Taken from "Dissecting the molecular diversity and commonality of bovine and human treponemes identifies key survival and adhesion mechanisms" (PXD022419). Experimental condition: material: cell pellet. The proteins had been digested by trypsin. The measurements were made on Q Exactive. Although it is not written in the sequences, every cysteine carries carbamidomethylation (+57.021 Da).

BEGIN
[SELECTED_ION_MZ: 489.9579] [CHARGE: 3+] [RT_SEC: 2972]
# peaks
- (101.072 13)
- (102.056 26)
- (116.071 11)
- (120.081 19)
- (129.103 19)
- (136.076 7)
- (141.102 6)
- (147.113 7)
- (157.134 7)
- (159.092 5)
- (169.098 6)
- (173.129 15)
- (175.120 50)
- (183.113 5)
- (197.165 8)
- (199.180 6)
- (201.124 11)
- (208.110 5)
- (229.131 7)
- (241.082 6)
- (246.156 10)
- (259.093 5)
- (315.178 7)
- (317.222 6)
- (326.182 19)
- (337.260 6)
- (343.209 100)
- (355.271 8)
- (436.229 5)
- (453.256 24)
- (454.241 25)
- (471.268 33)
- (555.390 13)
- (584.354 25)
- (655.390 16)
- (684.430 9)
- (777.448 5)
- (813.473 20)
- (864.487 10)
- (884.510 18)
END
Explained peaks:
* 175.12 = y1
* 246.16 = y2
* 343.21 = y3
* 471.27 = y4
* 584.35 = y5
* 655.39 = y6
* 355.27 = b3
* 555.39 = b5
* 684.43 = b6
* 813.47 = b7
* 884.51 = b8
* 229.13 = y2-17
* 326.18 = y3-17
* 453.26 = y4-18
* 454.24 = y4-17
* 337.26 = b3-18
* 141.10 = PA-28 internal
* 169.10 = PA internal
* 173.13 = LS-28 internal
* 183.11 = LS-18 internal
* 201.12 = LS internal
* 241.08 = EE-18 internal
* 259.09 = EE internal
* 101.07 = immonium Q
* 102.06 = immonium E
Match: KLLSLEEALQPAR, probability 0.99
Mods: none
Elemental formula: C65H114N18O20
Theoretical neutral mass: 1466.8457 Da
Error: +4.2 ppm
Backbone bonds with an ion: 9 of 12
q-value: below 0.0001
Neutral mass: 1466.852 Da
Stretches of unproven order: K1-L3, S4-L5